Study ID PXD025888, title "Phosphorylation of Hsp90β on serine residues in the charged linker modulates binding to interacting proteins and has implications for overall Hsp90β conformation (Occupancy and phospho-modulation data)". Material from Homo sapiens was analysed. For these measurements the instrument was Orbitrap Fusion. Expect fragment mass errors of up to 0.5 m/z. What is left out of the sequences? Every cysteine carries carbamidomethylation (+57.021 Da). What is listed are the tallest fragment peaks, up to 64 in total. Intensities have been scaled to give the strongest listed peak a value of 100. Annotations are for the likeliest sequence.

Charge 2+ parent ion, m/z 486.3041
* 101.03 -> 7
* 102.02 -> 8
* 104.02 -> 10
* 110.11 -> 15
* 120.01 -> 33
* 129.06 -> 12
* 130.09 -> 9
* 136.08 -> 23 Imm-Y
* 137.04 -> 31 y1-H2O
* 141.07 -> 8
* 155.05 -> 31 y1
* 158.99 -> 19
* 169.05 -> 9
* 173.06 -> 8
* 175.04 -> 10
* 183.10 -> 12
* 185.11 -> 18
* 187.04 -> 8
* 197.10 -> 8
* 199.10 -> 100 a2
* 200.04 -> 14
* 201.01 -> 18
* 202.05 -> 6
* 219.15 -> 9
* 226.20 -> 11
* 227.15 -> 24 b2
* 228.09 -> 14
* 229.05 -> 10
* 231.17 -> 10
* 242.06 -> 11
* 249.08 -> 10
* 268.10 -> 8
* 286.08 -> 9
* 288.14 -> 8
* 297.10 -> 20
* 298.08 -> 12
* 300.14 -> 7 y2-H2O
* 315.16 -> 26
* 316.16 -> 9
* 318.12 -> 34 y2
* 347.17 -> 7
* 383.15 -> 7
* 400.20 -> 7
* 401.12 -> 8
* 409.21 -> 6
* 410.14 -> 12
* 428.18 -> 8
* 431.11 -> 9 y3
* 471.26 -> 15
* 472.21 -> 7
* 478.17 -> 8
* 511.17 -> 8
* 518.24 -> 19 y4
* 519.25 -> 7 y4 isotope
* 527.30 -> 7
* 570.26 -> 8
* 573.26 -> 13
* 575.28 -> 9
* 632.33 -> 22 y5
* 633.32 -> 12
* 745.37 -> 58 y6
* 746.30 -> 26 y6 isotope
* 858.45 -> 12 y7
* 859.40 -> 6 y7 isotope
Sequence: LIINSLYK[Label:13C(6)15N(2)] - 0.99
Theoretical neutral mass: 970.5943 Da
Protein's organism: Homo sapiens
Measured neutral mass: 970.594 Da
Stretches of unproven order: none